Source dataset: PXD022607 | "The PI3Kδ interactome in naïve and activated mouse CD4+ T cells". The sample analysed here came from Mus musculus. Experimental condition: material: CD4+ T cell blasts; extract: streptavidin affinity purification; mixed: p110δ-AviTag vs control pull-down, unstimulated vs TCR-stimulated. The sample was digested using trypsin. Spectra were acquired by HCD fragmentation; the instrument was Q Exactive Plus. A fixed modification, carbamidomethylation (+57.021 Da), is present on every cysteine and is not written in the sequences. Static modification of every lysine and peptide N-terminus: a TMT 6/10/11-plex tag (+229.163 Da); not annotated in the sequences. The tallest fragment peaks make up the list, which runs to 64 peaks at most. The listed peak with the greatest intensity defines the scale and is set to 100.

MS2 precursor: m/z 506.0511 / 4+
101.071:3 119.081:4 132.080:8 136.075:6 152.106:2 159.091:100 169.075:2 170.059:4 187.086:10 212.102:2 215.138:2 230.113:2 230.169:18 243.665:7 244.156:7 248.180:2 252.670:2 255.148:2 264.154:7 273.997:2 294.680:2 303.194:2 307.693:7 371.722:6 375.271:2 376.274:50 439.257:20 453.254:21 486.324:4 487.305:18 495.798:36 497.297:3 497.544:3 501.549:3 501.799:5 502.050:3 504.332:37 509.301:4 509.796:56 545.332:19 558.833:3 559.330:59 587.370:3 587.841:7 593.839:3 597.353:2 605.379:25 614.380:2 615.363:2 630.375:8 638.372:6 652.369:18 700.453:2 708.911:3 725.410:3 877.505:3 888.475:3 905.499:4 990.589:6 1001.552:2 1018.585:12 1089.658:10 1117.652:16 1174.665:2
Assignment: IRDQYLVWLTQK, high, 99%
Modified residues: only the fixed ones | Formula: C89[13C]8H155N21[15N]2O23 | Error: -6.0 ppm | Explained intensity: 76% | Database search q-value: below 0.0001 | Precursor neutral mass: 2020.175 Da
Fragment ions: 101.07 imm Q, 136.08 imm Y, 159.09 imm W, 212.10 internal TQ-H2O, 215.14 internal LT, 230.11 internal TQ, 230.17 cleaved tag, 244.16 y2-NH3++, 252.67 y2++, 294.68 y3-NH3++, 303.19 y3++, 307.69 b3++, 371.72 b4++, 376.27 y1+, 453.25 b5++, 486.32 y2-H2O+, 487.31 y2-NH3+, 501.55 precursor-H2O++++, 501.80 precursor-NH3++++, 502.05 precursor-NH3++++ 13C, 504.33 y2+, 509.80 b6++, 559.33 b7++, 587.37 y3-H2O+, 597.35 b3-NH3+, 605.38 y3+, 614.38 b3+, 652.37 b8++, 700.45 y4-H2O+, 708.91 b9++, 725.41 b4-NH3+, 877.51 a5+, 888.48 b5-NH3+, 905.50 b5+, 990.59 a6+, 1001.55 b6-NH3+, 1018.59 b6+, 1089.66 a7+, 1117.65 b7+